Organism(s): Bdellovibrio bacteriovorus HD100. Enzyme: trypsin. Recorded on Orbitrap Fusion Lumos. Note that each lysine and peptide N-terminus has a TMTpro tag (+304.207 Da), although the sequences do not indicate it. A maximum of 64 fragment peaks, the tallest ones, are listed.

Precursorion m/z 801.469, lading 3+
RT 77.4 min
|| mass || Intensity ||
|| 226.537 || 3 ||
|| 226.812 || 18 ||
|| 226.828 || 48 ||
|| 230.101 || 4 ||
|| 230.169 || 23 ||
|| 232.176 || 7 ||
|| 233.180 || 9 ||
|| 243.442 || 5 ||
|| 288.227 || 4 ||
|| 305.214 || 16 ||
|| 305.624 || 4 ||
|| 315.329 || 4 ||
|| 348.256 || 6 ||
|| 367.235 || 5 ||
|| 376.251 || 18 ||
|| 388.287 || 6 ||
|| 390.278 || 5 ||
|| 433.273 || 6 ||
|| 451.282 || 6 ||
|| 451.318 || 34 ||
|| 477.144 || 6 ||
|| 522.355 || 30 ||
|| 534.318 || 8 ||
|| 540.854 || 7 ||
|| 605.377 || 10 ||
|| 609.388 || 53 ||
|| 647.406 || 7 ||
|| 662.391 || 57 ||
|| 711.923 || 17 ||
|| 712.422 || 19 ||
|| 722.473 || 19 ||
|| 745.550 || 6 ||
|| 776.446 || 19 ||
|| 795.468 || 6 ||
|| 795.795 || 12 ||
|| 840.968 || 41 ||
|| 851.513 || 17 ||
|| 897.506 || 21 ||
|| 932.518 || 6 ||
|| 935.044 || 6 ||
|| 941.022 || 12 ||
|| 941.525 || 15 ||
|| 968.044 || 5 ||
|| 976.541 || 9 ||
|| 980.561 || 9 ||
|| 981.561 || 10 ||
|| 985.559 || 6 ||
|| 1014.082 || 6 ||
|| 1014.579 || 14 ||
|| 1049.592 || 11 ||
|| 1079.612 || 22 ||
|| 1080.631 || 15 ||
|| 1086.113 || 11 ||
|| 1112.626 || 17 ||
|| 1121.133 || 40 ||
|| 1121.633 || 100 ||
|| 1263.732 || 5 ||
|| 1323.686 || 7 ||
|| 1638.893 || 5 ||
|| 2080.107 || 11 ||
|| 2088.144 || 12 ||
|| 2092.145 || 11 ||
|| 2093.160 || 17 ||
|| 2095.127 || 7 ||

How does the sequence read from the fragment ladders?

With a charge of 3+, the precursor at m/z 801.469 amounts to 2401.385 Da as a neutral molecule.

y series, C-terminal residue first, counted from water plus a proton (19.018):
y1 451.318: +432.300 = K(+304.21)
y2 522.355: +71.037 = A
y3 609.388: +87.033 = S
y4 722.473: +113.085 = L/I
y5 851.513: +129.040 = E
y6 980.561: +129.048 = E
y7 1079.612: +99.051 = V
y9 1323.686: +244.074 = a gap that could be D + E, or M(+15.99) + P
Difference between MH+ and the last y ion: 1078.71 = a gap that this step does not resolve

With a proton (1.007) as the starting point, the b ladder from the N-terminus reads:
b1 376.251: +375.244 = A with the terminal +304.21
b2 433.273: +57.022 = G
b3 534.318: +101.045 = T
b4 647.406: +113.088 = L/I

From b 647.406, y 1323.686 and the neutral mass: 432.31 = K(+304.21)

Result: AGTLK{244.074}VEELSAK, incomplete where a mass is shown. Mass does not tell L from I, so L stands for either.

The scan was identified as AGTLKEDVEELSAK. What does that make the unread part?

- ED: calculated 244.070, observed 244.074
Its calculated mass is 2401.389 Da, and the precursor gives 2401.385.

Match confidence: secure, 99%
Peak labels:
intact tag 305.214
a1+ 348.256
b1+ 376.251
b2+ 433.273
y1+ 451.318
y2+ 522.355
b3+ 534.318
y3+ 609.388
b4+ 647.406
b7++ 662.391
b8++ 711.923
b8++ 13C 712.422
y4+ 722.473
b9++ 776.446
precursor-H2O+++ 795.468
precursor-NH3+++ 795.795
b10++ 840.968
y5+ 851.513
b11++ 897.506
b12-NH3++ 932.518
y11++ 935.044
b12++ 941.022
b12++ 13C 941.525
b13++ 976.541
y6+ 980.561
y6+ 13C 981.561
y12++ 985.559
y13++ 1014.082
y7+ 1079.612
y9+ 1323.686